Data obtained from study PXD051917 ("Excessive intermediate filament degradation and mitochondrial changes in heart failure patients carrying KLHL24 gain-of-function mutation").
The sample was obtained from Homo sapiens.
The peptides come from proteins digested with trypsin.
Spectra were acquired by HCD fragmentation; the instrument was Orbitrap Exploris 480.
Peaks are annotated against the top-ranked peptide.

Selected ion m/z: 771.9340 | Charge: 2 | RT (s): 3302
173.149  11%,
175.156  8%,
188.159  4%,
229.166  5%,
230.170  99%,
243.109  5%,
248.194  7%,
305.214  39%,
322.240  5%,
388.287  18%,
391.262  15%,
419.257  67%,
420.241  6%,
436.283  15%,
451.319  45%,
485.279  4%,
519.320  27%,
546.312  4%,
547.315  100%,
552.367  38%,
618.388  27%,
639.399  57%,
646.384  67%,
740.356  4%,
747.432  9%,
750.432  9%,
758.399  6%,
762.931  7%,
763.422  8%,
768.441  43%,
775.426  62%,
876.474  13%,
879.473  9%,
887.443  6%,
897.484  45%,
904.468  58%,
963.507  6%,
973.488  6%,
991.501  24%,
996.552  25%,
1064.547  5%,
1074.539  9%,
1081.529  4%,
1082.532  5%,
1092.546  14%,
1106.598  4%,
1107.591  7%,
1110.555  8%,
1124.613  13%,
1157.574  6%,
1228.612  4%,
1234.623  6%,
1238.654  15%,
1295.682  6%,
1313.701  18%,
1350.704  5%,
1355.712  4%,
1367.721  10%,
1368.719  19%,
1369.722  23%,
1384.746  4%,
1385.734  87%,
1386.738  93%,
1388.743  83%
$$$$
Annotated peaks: [(451.32, "y1"), (552.37, "y2"), (639.40, "y3"), (768.44, "y4"), (897.48, "y5"), (996.55, "y6"), (1124.61, "y7"), (419.26, "b1"), (547.32, "b2"), (646.38, "b3"), (775.43, "b4"), (904.47, "b5"), (991.50, "b6"), (1092.55, "b7"), (750.43, "y4-H2O"), (879.47, "y5-H2O"), (1106.60, "y7-H2O"), (1107.59, "y7-NH3"), (758.40, "b4-NH3"), (887.44, "b5-NH3"), (973.49, "b6-H2O"), (1074.54, "b7-H2O"), (391.26, "a1"), (519.32, "a2"), (618.39, "a3"), (747.43, "a4"), (876.47, "a5"), (963.51, "a6"), (1064.55, "a7"), (762.93, "p-H2O++"), (763.42, "p-NH3++"), (305.21, "intact tag")]
Best candidate: [+304.2071]-NQVEESTK[+304.2071]
Certainty: 99%
Lower-ranked matches: none close
Modified residues: a TMTpro tag on the N-terminus and a TMTpro tag on K8 | Theoretical neutral mass: 1541.8546 Da | Mass error: -0.8 ppm | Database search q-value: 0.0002 | Organism: Homo sapiens | Observed mass: 1541.853 Da | Stretches of unproven order: none